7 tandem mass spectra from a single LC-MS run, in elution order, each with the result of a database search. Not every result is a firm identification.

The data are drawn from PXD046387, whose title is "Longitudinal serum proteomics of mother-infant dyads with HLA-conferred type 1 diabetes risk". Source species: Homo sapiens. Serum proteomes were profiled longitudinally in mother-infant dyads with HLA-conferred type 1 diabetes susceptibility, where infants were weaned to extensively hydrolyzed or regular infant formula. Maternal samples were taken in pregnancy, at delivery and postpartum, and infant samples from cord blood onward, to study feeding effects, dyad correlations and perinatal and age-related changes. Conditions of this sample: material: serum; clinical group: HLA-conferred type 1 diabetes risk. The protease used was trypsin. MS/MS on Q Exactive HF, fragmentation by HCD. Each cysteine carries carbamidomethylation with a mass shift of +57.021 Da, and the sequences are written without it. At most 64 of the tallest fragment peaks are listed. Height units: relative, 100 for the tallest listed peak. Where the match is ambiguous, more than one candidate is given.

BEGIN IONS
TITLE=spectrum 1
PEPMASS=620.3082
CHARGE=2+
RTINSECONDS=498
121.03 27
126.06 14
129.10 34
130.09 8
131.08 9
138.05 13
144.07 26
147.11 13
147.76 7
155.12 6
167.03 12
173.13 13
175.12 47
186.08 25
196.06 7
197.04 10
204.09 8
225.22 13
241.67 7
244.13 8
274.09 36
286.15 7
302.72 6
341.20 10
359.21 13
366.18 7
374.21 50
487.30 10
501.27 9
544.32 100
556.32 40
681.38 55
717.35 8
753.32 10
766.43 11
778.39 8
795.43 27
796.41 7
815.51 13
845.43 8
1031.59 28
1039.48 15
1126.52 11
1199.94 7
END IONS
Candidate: LSN[Deamidated]ENHGIAQR
Probability: 0.75
Alternative assignments: LSNEN[Deamidated]HGIAQR [0.20]
Taxon: Homo sapiens
Explained peaks, assuming the first:
m/z 175.12: y1+
m/z 374.21: y3+
m/z 487.30: y4+
m/z 544.32: y5+
m/z 681.38: y6+
m/z 341.20: y6++
m/z 795.43: y7+
m/z 1039.48: y9+
m/z 1126.52: y10+
m/z 753.32: b7+
m/z 286.15: y2-NH3+
m/z 778.39: y7-NH3+
m/z 173.13: a2+

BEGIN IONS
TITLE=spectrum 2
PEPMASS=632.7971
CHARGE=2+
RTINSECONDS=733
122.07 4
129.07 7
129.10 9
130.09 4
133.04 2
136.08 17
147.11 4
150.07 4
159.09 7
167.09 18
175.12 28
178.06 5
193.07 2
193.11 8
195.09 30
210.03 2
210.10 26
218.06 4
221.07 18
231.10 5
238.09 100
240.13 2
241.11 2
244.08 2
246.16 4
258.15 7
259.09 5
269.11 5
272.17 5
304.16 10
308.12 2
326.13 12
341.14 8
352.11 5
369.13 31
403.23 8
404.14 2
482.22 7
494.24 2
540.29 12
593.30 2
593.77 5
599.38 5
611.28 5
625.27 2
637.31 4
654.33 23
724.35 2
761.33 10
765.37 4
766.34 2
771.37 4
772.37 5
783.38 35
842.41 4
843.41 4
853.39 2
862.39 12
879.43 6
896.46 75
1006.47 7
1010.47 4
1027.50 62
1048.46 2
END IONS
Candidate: [Carbamyl]-GHMLENHVER
Probability: 0.85
Taxon: Homo sapiens
Explained peaks:
m/z 175.12: y1+
m/z 304.16: y2+
m/z 403.23: y3+
m/z 540.29: y4+
m/z 654.33: y5+
m/z 783.38: y6+
m/z 896.46: y7+
m/z 1027.50: y8+
m/z 238.09: b2+
m/z 369.13: b3+
m/z 482.22: b4+
m/z 637.31: y5-NH3+
m/z 765.37: y6-H2O+
m/z 766.34: y6-NH3+
m/z 879.43: y7-NH3+
m/z 1010.47: y8-NH3+
m/z 210.10: a2+
m/z 341.14: a3+
m/z 241.11: internal-HM-CO
m/z 269.11: internal-HM
m/z 494.24: internal-LENH

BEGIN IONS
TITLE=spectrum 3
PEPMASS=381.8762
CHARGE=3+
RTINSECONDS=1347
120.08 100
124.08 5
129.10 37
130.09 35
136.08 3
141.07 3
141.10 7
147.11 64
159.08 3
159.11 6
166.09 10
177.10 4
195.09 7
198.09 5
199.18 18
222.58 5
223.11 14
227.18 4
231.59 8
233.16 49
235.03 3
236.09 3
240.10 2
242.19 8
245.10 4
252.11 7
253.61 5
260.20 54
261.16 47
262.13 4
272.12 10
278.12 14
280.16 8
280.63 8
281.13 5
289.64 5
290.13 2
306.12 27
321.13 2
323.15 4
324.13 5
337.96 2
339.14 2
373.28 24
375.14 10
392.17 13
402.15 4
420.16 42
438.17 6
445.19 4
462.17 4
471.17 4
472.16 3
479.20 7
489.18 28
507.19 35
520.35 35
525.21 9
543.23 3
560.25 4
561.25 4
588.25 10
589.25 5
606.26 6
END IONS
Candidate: Q[Deamidated]GHNSVFLIK
Probability: 0.85
Alternative assignments: QGHN[Deamidated]SVFLIK [0.15]
Taxon: Homo sapiens
Explained peaks, assuming the first:
m/z 147.11: y1+
m/z 260.20: y2+
m/z 373.28: y3+
m/z 520.35: y4+
m/z 324.13: b3+
m/z 438.17: b4+
m/z 525.21: b5+
m/z 129.10: y1-H2O+
m/z 130.09: y1-NH3+
m/z 242.19: y2-H2O+
m/z 306.12: b3-H2O+
m/z 420.16: b4-H2O+
m/z 507.19: b5-H2O+
m/z 606.26: b6-H2O+
m/z 159.08: a2+
m/z 195.09: internal-GH
m/z 199.18: internal-LI-CO
m/z 227.18: internal-LI
m/z 233.16: internal-FL-CO
m/z 252.11: internal-HN
m/z 261.16: internal-FL
m/z 321.13: internal-HNS-H2O
m/z 339.14: internal-HNS
m/z 120.08: F immonium

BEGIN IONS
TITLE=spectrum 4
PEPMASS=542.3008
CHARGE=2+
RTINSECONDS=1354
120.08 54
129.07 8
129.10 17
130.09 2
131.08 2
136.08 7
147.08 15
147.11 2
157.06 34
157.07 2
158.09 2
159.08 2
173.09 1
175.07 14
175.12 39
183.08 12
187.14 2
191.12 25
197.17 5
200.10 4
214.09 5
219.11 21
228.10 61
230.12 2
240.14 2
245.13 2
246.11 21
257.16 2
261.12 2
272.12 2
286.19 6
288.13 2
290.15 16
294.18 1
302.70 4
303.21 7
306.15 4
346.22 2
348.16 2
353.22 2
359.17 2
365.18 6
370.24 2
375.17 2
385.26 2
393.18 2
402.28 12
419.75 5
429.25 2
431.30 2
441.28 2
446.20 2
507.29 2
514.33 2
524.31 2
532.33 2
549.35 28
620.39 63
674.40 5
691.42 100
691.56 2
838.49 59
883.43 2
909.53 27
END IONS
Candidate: SSAFAAFVKR
Probability: 0.99
Taxon: Homo sapiens
Explained peaks:
m/z 175.12: y1+
m/z 303.21: y2+
m/z 402.28: y3+
m/z 549.35: y4+
m/z 620.39: y5+
m/z 691.42: y6+
m/z 346.22: y6++
m/z 838.49: y7+
m/z 419.75: y7++
m/z 909.53: y8+
m/z 175.07: b2+
m/z 246.11: b3+
m/z 393.18: b4+
m/z 158.09: y1-NH3+
m/z 286.19: y2-NH3+
m/z 385.26: y3-NH3+
m/z 532.33: y4-NH3+
m/z 674.40: y6-NH3+
m/z 157.06: b2-H2O+
m/z 228.10: b3-H2O+
m/z 375.17: b4-H2O+
m/z 446.20: b5-H2O+
m/z 147.08: a2+
m/z 365.18: a4+
m/z 131.08: internal-SA-CO
m/z 159.08: internal-SA
m/z 191.12: internal-AF-CO
m/z 219.11: internal-AF
m/z 288.13: internal-SAF-H2O
m/z 290.15: internal-AFA
m/z 306.15: internal-SAF
m/z 120.08: F immonium

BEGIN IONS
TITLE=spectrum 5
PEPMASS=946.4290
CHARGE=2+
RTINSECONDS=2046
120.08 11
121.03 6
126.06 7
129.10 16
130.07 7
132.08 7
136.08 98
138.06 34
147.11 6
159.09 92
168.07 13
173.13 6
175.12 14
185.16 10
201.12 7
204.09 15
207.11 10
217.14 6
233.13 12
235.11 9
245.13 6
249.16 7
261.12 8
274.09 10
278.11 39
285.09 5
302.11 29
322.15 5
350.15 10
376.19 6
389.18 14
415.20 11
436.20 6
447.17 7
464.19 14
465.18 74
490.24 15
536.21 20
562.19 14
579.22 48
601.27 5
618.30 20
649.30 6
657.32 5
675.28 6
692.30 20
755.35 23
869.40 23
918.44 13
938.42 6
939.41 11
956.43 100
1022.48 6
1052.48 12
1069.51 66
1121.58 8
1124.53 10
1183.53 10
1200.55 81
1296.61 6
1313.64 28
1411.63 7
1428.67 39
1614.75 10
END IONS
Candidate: [Carbamyl]-AYWDIMISNHQNSNR
Probability: 0.80
Explained peaks:
m/z 175.12: y1+
m/z 376.19: y3+
m/z 490.24: y4+
m/z 618.30: y5+
m/z 755.35: y6+
m/z 869.40: y7+
m/z 956.43: y8+
m/z 1069.51: y9+
m/z 1200.55: y10+
m/z 1313.64: y11+
m/z 657.32: y11++
m/z 1428.67: y12+
m/z 1614.75: y13+
m/z 278.11: b2+
m/z 464.19: b3+
m/z 579.22: b4+
m/z 692.30: b5+
m/z 601.27: y5-NH3+
m/z 938.42: y8-H2O+
m/z 939.41: y8-NH3+
m/z 1052.48: y9-NH3+
m/z 1183.53: y10-NH3+
m/z 1296.61: y11-NH3+
m/z 1411.63: y12-NH3+
m/z 436.20: a3+
m/z 173.13: internal-IS-CO
m/z 201.12: internal-IS
m/z 217.14: internal-IM-CO
m/z 245.13: internal-IM
m/z 302.11: internal-WD
m/z 415.20: internal-WDI
m/z 465.18: internal-YWD
m/z 136.08: Y immonium
m/z 159.09: W immonium

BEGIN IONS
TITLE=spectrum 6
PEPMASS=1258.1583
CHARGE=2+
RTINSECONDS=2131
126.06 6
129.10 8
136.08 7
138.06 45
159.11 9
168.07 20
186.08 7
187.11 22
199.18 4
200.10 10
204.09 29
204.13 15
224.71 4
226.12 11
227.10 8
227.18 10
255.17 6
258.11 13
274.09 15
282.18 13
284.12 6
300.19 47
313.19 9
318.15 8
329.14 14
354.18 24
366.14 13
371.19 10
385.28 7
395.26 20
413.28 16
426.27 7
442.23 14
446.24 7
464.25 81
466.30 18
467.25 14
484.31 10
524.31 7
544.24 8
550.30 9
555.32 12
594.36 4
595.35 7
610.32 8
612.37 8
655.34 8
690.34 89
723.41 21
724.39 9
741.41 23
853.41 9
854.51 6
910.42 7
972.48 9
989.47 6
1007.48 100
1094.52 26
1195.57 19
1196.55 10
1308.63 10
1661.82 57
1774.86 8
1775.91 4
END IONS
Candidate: SVLLAQELPQQLTSPGYPEPYGK
Probability: 0.99
Taxon: Homo sapiens
Explained peaks:
m/z 204.13: y2+
m/z 464.25: y4+
m/z 690.34: y6+
m/z 853.41: y7+
m/z 910.42: y8+
m/z 1007.48: y9+
m/z 1094.52: y10+
m/z 1195.57: y11+
m/z 1308.63: y12+
m/z 1661.82: y15+
m/z 187.11: b2+
m/z 300.19: b3+
m/z 413.28: b4+
m/z 484.31: b5+
m/z 612.37: b6+
m/z 741.41: b7+
m/z 854.51: b8+
m/z 129.10: y1-H2O+
m/z 446.24: y4-H2O+
m/z 989.47: y9-H2O+
m/z 282.18: b3-H2O+
m/z 395.26: b4-H2O+
m/z 466.30: b5-H2O+
m/z 594.36: b6-H2O+
m/z 595.35: b6-NH3+
m/z 723.41: b7-H2O+
m/z 724.39: b7-NH3+
m/z 159.11: a2+
m/z 385.28: a4+
m/z 199.18: internal-LL-CO
m/z 200.10: internal-AQ
m/z 226.12: internal-PQ
m/z 227.10: internal-PE
m/z 227.18: internal-LL
m/z 258.11: internal-QE
m/z 313.19: internal-LAQ
m/z 318.15: internal-PGY
m/z 329.14: internal-AQE
m/z 354.18: internal-PQQ
m/z 371.19: internal-QEL
m/z 426.27: internal-LLAQ
m/z 442.23: internal-LAQE
m/z 544.24: internal-PGYPE
m/z 655.34: internal-PQQLTS
m/z 136.08: Y immonium

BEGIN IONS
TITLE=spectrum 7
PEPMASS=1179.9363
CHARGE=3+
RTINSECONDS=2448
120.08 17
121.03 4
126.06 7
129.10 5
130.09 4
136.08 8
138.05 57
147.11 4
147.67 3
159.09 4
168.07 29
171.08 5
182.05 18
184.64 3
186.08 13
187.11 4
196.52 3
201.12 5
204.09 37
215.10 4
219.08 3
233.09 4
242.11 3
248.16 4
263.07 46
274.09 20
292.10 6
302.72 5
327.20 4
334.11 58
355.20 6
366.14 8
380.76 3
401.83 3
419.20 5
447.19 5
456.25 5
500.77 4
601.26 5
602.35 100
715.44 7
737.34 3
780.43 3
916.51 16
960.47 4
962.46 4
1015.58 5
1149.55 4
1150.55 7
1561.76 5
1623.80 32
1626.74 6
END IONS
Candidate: DM[Oxidation]ALTAFVLISLQEAKDICEEQVNSLPGSITK as its M+1 isotope
Probability: 0.90
Taxon: Homo sapiens
Explained peaks:
m/z 147.11: y1+
m/z 248.16: y2+
m/z 602.35: y6+
m/z 715.44: y7+
m/z 916.51: y9+
m/z 1015.58: y10+
m/z 1561.76: y14+
m/z 263.07: b2+
m/z 334.11: b3+
m/z 447.19: b4+
m/z 129.10: y1-H2O+
m/z 130.09: y1-NH3+
m/z 601.26: b6-H2O+
m/z 419.20: a4+
m/z 201.12: internal-IS
m/z 219.08: internal-M[Oxidation]A
m/z 242.11: internal-PGS
m/z 355.20: internal-SLPG
m/z 456.25: internal-PGSIT
m/z 120.08: F immonium